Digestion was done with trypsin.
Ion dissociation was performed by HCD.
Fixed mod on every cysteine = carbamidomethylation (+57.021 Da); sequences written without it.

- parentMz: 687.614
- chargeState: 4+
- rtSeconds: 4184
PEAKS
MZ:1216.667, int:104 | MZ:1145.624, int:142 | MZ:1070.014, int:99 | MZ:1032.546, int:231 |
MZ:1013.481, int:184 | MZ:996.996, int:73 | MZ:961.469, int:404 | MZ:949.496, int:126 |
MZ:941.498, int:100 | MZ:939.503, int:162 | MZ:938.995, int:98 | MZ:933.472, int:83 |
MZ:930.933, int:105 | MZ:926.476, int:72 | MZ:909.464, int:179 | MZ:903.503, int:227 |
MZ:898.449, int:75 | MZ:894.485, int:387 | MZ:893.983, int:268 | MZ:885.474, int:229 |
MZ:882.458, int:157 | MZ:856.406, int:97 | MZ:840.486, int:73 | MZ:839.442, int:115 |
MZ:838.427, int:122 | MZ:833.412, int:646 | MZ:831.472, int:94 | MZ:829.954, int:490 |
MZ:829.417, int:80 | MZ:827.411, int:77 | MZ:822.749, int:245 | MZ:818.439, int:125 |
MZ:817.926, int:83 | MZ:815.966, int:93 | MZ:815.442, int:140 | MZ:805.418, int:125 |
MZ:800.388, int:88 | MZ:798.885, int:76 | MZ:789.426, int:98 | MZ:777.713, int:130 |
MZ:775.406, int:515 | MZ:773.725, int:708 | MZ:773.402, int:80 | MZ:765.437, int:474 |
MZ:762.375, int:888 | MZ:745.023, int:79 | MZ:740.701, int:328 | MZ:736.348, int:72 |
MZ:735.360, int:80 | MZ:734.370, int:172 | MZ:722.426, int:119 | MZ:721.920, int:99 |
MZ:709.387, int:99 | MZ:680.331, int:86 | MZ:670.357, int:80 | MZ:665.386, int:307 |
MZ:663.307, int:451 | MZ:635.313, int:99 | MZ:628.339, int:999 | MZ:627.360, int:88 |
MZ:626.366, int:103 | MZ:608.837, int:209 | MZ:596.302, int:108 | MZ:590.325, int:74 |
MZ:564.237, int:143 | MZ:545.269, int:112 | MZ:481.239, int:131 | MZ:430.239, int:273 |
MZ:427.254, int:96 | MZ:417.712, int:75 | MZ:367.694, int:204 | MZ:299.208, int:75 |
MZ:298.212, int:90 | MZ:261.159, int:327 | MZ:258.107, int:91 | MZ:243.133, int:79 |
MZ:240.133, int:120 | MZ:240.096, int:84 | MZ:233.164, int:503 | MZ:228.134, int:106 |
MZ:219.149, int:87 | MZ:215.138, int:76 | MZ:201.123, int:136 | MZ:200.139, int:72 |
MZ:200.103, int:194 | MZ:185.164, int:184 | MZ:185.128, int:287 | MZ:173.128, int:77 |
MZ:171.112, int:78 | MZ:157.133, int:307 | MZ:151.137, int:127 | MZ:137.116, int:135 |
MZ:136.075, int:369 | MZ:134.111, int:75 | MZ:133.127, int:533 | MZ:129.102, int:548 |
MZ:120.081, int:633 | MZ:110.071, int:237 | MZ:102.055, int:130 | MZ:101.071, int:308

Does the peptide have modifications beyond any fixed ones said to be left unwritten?
None to report.

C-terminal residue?
R, arginine.

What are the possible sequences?
* YERDVVAQQESILALEKFPTPASR, 99%

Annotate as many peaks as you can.
y4: 430.239
y6: 628.339
y7: 775.406
y8: 903.503
y9: 1032.546
y10: 1145.624
y11: 1216.667
y11(2+): 608.837
y13(2+): 721.920
y14(2+): 765.437
y15(2+): 829.954
y16(2+): 893.983
b4: 564.237
b5: 663.307
b6: 762.375
b7: 833.412
b8: 961.469
b8(2+): 481.239
b9(2+): 545.269
b20(3+): 773.402
y16-17(2+): 885.474
y17-17(2+): 949.496
a5: 635.313
a7: 805.418
a8: 933.472
internal VA: 171.112
internal SI-28: 173.128
internal AQ: 200.103
internal SI: 201.123
internal LE-28: 215.138
internal QE-18: 240.096
internal LE: 243.133
internal QE: 258.107
imm(Q): 101.071
imm(E): 102.055
imm(F): 120.081
imm(Y): 136.075
y13(2+)+i: 722.426
y16(2+)+i: 894.485
Apparently also in the isolation window: ALIEAEKVAQVAEITYGQK/3 at m/z 687.71, with b2 185.128, b3 298.212, b4 427.254, y5 596.302, y6 709.387, y7 838.427, y8 909.464